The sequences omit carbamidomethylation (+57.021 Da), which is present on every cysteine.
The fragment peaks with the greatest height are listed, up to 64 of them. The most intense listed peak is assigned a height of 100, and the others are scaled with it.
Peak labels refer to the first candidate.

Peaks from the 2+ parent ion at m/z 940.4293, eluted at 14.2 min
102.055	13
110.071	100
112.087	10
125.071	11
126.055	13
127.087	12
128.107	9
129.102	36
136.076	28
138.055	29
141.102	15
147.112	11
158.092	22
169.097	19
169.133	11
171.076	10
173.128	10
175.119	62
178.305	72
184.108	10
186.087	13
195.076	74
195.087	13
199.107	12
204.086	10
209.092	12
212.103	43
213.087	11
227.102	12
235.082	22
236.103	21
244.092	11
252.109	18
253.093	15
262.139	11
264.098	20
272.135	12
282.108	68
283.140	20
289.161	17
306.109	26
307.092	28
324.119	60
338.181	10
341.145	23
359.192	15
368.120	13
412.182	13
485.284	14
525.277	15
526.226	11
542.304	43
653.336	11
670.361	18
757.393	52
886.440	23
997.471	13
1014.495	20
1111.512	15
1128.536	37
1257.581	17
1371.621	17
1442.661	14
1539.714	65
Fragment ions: 102.055 is E immonium | 112.087 is R-NH3 immonium | 141.102 is int. PA-CO | 158.092 is y_1-NH3+ | 169.097 is int. PA | 175.119 is y_1+ | 184.108 is a_2+ | 186.087 is int. AN | 195.076 is b_2-NH3+ | 199.107 is int. PE-CO | 209.092 is int. PE-H2O | 212.103 is b_2+ | 227.102 is int. PE | 244.092 is int. NE | 272.135 is y_2-NH3+ | 283.140 is int. PAN | 289.161 is y_2+ | 324.119 is b_3-NH3+ | 341.145 is b_3+ | 412.182 is int. EPAN | 485.284 is y_4+ | 525.277 is y_5-NH3+ | 526.226 is int. PANEN | 542.304 is y_5+ | 653.336 is y_6-NH3+ | 670.361 is y_6+ | 757.393 is y_7+ | 886.440 is y_8+ | 997.471 is y_9-NH3+ | 1014.495 is y_9+ | 1111.512 is y_10-NH3+ | 1128.536 is y_10+ | 1257.581 is y_11+ | 1371.621 is y_12+ | 1442.661 is y_13+ | 1539.714 is y_14+
Matches:
#1 NPEPANENQESQGPVNR (99%)
Modifications: none | Chemical formula: C75H118N26O31 | Error: -0.8 ppm | Matched intensity: 57% | Protein: Peptidase M14 domain-containing protein (O3P69_009880, A0AAW0SN24) | Precursor neutral mass: 1878.844 Da | Residues whose order the peaks leave open: N1-P2, P14-V15

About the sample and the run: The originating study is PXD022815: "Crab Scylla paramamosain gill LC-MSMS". Sample origin: Scylla paramamosain. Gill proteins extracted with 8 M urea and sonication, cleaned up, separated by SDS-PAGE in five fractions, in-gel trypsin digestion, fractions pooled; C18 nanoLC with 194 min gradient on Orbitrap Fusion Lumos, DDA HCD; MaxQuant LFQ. Digested with trypsin. Setup: Orbitrap Fusion Lumos, HCD.